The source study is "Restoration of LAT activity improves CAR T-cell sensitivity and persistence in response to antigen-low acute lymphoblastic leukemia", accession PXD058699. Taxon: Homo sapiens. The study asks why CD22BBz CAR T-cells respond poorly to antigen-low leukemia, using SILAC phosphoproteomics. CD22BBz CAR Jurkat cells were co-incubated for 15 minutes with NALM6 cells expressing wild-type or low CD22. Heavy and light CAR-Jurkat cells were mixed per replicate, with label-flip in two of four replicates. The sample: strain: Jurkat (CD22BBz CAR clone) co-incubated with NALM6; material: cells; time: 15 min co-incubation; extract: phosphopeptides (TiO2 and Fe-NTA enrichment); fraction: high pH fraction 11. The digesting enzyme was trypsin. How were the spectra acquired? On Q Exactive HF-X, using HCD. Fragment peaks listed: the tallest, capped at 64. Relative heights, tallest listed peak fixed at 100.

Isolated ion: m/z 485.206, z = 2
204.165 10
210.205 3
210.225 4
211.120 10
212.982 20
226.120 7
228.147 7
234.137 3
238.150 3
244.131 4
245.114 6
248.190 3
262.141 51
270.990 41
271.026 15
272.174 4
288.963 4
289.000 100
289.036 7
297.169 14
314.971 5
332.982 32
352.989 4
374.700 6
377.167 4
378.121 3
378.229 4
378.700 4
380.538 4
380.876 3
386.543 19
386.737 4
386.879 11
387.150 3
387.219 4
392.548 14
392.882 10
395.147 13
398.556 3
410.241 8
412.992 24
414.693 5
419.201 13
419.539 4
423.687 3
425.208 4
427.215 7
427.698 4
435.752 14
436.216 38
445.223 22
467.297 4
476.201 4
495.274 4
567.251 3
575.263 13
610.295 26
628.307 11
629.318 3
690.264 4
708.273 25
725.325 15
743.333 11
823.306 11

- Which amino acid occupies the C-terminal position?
  Lysine, K.

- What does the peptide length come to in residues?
  Peptide length = 8 residues.

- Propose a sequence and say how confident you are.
  1. ARS[Phospho]PTDDK | 0.99

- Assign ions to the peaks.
  b2-17 (211.120) | b2 (228.147) | y2-18 (244.131) | y2-17 (245.114) | y2 (262.141) | b3-98 (297.169) | y3 (377.167) | b3-17 (378.121) | b3 (395.147) | parent-98^2+ (436.216) | parent-18^2+ (476.201) | b5-98 (495.274) | y5 (575.263) | b6-98 (610.295) | b6-18 (690.264) | b6 (708.273) | b7-98 (725.325) | b7 (823.306)

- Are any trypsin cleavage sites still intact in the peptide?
  Missed cleavages: 1; C-terminal to R2.

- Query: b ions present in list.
  b2, b3, b6 and b7.

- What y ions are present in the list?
  y2, y3 and y5.